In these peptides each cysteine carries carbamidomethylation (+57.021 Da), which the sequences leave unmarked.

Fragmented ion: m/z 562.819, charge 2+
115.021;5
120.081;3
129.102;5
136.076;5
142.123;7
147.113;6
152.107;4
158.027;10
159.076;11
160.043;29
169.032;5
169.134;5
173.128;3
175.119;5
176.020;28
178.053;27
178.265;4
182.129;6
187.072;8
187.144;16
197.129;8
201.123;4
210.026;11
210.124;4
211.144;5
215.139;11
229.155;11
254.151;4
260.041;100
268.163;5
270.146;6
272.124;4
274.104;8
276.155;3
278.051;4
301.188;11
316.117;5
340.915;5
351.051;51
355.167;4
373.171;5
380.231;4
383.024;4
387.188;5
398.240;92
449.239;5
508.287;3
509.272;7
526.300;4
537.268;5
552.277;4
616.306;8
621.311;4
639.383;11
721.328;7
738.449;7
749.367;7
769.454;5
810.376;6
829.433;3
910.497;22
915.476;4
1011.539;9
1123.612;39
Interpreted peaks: [(147.113, "y1"), (301.188, "y3"), (398.240, "y4"), (526.300, "y5"), (639.383, "y6"), (738.449, "y7"), (910.497, "y9"), (1011.539, "y10"), (215.139, "b2"), (387.188, "b4"), (129.102, "y1-H2O"), (380.231, "y4-H2O"), (509.272, "y5-NH3"), (197.129, "b2-H2O"), (254.151, "b3-H2O"), (187.144, "a2"), (272.124, "internal-GDV"), (274.104, "internal-TGD"), (373.171, "internal-TGDV")]
Proposed sequence: LTGDVLQPPGK
Confidence: 99%
PTMs: none
Formula: C50H85N13O16
Theoretical neutral mass: 1123.6237 Da
Matched intensity: 33%
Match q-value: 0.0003
Precursor neutral mass: 1123.623 Da
Residues whose order the peaks leave open: G3-D4, P9-G10

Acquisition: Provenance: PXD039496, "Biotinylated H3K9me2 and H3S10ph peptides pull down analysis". In terms of species, the sample is from Mus musculus. Experimental condition: strain: EGFP-SSC cell line; material: spermatogonial stem cell lysate; time: 48 h differentiation co-culture; extract: biotin-streptavidin peptide pull-down, on-bead digest. Digestion protease: trypsin. MS/MS acquired on Orbitrap Fusion Lumos. Note that fragments of known charge are reported as if singly charged.